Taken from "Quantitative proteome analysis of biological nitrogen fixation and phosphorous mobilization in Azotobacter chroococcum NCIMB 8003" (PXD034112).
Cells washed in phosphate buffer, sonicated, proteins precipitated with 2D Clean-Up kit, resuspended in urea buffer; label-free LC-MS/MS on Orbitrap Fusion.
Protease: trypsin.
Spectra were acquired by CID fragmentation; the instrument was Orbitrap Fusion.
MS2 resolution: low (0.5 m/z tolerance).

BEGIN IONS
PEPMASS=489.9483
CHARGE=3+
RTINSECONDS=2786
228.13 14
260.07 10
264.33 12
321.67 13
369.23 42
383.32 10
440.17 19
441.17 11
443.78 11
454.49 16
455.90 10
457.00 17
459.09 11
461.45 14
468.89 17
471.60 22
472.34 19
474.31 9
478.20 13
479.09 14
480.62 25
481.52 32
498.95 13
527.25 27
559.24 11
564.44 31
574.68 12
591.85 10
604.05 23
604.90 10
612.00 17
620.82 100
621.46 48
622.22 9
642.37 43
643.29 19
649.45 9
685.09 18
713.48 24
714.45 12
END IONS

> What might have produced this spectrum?
1. VKILQMLDSAGHR | near certain

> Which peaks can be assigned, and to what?
* 369.23 = y3
* 440.17 = y4
* 527.25 = y5
* 264.33 = y5(2+)
* 642.37 = y6
* 321.67 = y6(2+)
* 443.78 = y8(2+)
* 564.44 = y10(2+)
* 620.82 = y11(2+)
* 685.09 = y12(2+)
* 228.13 = b2
* 713.48 = b6
* 471.60 = b8(2+)
* 643.29 = y6 M+1
* 714.45 = b6 M+1